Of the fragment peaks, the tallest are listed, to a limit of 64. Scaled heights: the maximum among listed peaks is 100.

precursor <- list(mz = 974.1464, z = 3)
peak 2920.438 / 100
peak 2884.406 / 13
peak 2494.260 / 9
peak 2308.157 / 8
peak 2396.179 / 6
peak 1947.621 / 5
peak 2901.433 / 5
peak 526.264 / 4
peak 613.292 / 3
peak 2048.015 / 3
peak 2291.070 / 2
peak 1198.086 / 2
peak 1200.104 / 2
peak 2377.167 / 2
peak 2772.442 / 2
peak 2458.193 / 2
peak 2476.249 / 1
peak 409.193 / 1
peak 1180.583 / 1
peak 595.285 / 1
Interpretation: GGPGSAVSPYPTFNPSSDVAALHKAIMVK plus a sodium ion in place of a proton (+21.982 Da), site not determined
Assignment confidence: possible
Observed mass: 2919.417 Da
Peak assignments: 2048.015 y19, 2308.157 y21, 1198.086 y22++, 2494.260 y23, 526.264 b7, 613.292 b8, 1180.583 b24++, 2377.167 y22-H2O, 2476.249 y23-H2O, 595.285 b8-H2O, 2920.438 parent

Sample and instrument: The biological material was derived from Homo sapiens. Recorded for this sample: material: esophageal biopsy. Protein digestion was performed with trypsin. MS/MS acquired on timsTOF Pro 2.